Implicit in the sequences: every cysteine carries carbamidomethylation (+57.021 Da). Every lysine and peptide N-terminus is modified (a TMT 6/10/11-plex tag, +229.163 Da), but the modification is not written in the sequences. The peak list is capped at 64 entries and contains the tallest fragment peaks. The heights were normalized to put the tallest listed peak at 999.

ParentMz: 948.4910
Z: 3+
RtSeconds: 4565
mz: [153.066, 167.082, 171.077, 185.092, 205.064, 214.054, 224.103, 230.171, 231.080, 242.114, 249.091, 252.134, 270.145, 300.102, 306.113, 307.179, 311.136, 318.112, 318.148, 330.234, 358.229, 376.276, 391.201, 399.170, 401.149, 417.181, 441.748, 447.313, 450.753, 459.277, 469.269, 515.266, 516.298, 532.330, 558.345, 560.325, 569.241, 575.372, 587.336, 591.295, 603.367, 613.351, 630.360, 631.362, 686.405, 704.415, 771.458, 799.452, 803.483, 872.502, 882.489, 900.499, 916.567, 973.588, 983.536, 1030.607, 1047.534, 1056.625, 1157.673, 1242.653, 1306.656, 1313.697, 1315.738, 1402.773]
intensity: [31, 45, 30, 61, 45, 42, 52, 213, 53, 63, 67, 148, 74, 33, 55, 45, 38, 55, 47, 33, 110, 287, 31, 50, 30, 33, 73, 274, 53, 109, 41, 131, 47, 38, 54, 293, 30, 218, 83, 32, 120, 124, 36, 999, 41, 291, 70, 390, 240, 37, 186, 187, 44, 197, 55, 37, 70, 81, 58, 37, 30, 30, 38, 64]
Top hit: QTTAPATM[Oxidation]STAASGTTM[Oxidation]GLVEQAK (confident, 99%)
Matched intensity: 83%
Protein match: Calcium/calmodulin-dependent protein kinase type II subunit beta (Camk2b, P28652)
Protein positions: 319-342
Observed mass: 2842.451 Da
Order not fixed by the main ion series: P5-A6, S9-A11, A12-M17
Explained peaks: 205.064 [int M[Oxidation]G], 230.171 [tag ion], 231.080 [int TM[Oxidation]-H2O], 249.091 [int TM[Oxidation]], 252.134 [int TAP-H2O], 270.145 [int TAP], 306.113 [int TM[Oxidation]G], 318.148 [int M[Oxidation]GL], 330.234 [a1], 358.229 [b1], 376.276 [y1], 417.181 [int PATM[Oxidation]], 447.313 [y2], 459.277 [b2], 532.330 [a3], 558.345 [y3-NH3], 560.325 [b3], 575.372 [y3], 603.367 [a4], 613.351 [b4-H2O], 631.362 [b4], 686.405 [y4-H2O], 704.415 [y4], 771.458 [a6], 799.452 [b6], 803.483 [y5], 872.502 [a7], 882.489 [b7-H2O], 900.499 [b7], 916.567 [y6], 973.588 [y7], 983.536 [b8-CH4SO], 1047.534 [b8], 1056.625 [y8-CH4SO], 1157.673 [y9-CH4SO], 1242.653 [b11-CH4SO], 1306.656 [b11], 1313.697 [b12-CH4SO], 1315.738 [y11-CH4SO], 1402.773 [y12-CH4SO]

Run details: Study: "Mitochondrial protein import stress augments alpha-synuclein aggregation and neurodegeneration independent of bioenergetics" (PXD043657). The biological source of the sample is Mus musculus. Triton X-100 insoluble spinal cord fraction, EasyPep trypsin/Lys-C digestion, TMT labelling, pooled, high-pH reversed-phase fractionation into 8 fractions, 135 min nanoLC gradient, Orbitrap Fusion Lumos, MS2 at 50k resolution. Protease: trypsin. Source instrument: Orbitrap Fusion Lumos.